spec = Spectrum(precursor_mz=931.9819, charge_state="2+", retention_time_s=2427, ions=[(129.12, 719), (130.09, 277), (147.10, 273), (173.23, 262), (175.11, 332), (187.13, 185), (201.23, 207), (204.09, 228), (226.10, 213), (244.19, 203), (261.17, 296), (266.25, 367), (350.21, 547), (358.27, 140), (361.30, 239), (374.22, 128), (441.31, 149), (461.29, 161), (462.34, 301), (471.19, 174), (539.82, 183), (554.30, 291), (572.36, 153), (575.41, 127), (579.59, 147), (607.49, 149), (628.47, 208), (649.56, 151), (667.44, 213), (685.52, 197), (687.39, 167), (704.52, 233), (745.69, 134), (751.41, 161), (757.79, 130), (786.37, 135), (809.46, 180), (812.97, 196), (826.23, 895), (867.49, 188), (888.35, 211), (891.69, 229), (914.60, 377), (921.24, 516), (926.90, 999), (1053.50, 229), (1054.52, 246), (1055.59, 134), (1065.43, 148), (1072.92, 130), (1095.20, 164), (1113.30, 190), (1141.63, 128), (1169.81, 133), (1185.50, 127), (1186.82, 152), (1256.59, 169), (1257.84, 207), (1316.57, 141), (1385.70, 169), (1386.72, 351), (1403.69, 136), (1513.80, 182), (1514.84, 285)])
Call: VIHKESDMIMAFSINK - 99%
Modifications: none
Formula: C82H135N21O24S2
Theoretical neutral mass: 1861.9430 Da
Error: +3.3 ppm
Backbone bonds with an ion: 10 of 15
Protein: DmX-like protein 2 (Dmxl2, Q8BPN8)
Location: 2651-2666
Order not shown by the fragments: V1-I2, S6-D7, M10-S13
Matched peaks: y1-18 at 129.12 | y1 at 147.10 | y2-17 at 244.19 | y2 at 261.17 | b3 at 350.21 | y3 at 374.22 | y4 or b4-17 at 461.29 | y8^2 at 462.34 | b5 at 607.49 | b7 at 809.46 | y14^2 at 826.23 | b9 at 1053.50 | y9 at 1054.52 | y9 iso1 at 1055.59 | y11 at 1256.59 | y12 at 1385.70 | y13 at 1513.80

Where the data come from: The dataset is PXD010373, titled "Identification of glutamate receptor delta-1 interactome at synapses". Sample origin: Mus musculus. Recorded for this sample: strain: Swiss; material: brain synaptic membrane fraction; time: postnatal day 15; extract: immunoprecipitation, on-bead tryptic digest. The protein sample was treated with trypsin for digestion. For these measurements the instrument was Orbitrap Fusion Lumos and fragmentation was done by HCD. Fragments were measured at unit resolution, so match them within 0.5 m/z.